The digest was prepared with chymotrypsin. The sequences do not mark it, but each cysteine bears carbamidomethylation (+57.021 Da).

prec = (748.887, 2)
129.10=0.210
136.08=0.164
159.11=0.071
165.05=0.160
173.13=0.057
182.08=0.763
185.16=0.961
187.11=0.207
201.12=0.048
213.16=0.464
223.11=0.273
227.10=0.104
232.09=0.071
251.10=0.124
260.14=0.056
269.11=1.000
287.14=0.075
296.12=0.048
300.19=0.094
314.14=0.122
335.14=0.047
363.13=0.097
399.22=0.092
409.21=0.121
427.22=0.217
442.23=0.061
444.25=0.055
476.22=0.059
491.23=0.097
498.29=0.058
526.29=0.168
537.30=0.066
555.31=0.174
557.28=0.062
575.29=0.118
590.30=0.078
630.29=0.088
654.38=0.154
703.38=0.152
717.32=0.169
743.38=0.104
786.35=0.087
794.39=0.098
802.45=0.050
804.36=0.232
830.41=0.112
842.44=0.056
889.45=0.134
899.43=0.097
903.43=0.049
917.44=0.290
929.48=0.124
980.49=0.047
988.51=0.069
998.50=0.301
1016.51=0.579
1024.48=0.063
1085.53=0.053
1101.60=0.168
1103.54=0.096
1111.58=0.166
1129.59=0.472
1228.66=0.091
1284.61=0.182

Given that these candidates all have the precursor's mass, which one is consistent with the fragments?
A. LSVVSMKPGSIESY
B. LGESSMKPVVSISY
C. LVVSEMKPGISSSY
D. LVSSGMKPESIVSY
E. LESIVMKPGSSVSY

Answer: D
Number of matched b and y ions: 5 for A, 5 for B, 5 for C, 13 for D and 4 for E.

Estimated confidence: confident
Fragment matches: 182.08 [y1+] | 269.11 [y2+] | 794.39 [y7+] | 1284.61 [y12+] | 213.16 [b2+] | 300.19 [b3+] | 444.25 [b5+] | 575.29 [b6+] | 703.38 [b7+] | 929.48 [b9+] | 1016.51 [b10+] | 1129.59 [b11+] | 1228.66 [b12+] | 251.10 [y2-H2O+] | 557.28 [b6-H2O+] | 998.50 [b10-H2O+] | 1111.58 [b11-H2O+] | 185.16 [a2+] | 988.51 [a10+] | 1101.60 [a11+] | 159.11 [internal-VS-CO] | 173.13 [internal-SI-CO] | 187.11 [internal-VS] | 201.12 [internal-SI] | 227.10 [internal-PE] | 232.09 [internal-SSG] | 260.14 [internal-MK] | 296.12 [internal-PES-H2O] | 314.14 [internal-PES] | 363.13 [internal-SSGM] | 427.22 [internal-PESI] | 442.23 [internal-KPES] | 526.29 [internal-PESIV] | 136.08 [imm Y]